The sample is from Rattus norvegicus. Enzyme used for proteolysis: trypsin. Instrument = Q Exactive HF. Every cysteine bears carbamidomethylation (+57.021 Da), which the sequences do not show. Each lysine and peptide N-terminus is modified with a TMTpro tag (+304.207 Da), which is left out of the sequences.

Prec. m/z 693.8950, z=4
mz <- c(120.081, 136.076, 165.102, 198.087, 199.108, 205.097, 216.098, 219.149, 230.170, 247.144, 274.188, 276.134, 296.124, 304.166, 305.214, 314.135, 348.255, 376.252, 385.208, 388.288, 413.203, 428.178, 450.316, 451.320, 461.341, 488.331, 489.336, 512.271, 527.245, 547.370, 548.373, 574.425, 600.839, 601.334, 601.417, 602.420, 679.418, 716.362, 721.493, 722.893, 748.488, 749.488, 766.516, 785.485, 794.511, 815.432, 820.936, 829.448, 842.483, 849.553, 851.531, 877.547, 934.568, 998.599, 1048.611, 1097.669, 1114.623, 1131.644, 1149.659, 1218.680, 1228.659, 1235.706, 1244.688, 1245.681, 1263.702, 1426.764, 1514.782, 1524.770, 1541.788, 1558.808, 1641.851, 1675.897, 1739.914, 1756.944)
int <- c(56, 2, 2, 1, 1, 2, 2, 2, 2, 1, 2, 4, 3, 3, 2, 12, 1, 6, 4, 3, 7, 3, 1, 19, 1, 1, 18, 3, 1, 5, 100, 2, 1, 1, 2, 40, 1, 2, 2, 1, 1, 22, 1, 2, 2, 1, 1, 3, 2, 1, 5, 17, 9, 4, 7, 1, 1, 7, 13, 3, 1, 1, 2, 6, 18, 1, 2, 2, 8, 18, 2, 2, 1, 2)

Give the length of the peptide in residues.
It contains 20 residues.

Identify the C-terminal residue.
It is lysine (K).

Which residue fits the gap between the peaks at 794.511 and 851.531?
They sit 57.020 apart, and that matches glycine (G) (residue mass 57.021).

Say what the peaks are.
  120.081 F immonium
  198.087 int(NT-H2O)
  199.108 int(PT)
  205.097 int(FG)
  216.098 int(NT)
  219.149 int(VF-CO)
  247.144 int(VF)
  276.134 int(FQ)
  296.124 int(PTD-H2O)
  304.166 int(VFG)
  305.214 whole tag
  314.135 int(PTD)
  348.255 a1
  376.252 b1
  413.203 int(PTDV)
  428.178 int(NPTD)
  451.320 y1
  461.341 a2
  489.336 b2
  512.271 int(PTDVV)
  548.373 y2
  574.425 a3
  602.420 b3
  721.493 a4
  749.488 b4
  794.511 y4
  849.553 a5
  851.531 y5
  877.547 b5
  934.568 b6
  998.599 y6
  1048.611 b7
  1097.669 y7
  1131.644 b8-H2O
  1149.659 b8
  1235.706 a9
  1245.681 b9-H2O
  1263.702 b9
  1558.808 b12-H2O
  1675.897 b13
  1756.944 b14-H2O

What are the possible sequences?
1. AIIFQGNTNPTDVVFGVFPK, very strong

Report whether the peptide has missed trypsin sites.
Zero.

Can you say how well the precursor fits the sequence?
The error is +0.1 ppm relative to the theoretical m/z of 693.8950.

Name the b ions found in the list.
b1, b2, b3, b4, b5, b6, b7, b8, b9 and b13.

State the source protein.
Neuropilin-1 (Nrp1, Q9QWJ9), residues 378 to 397.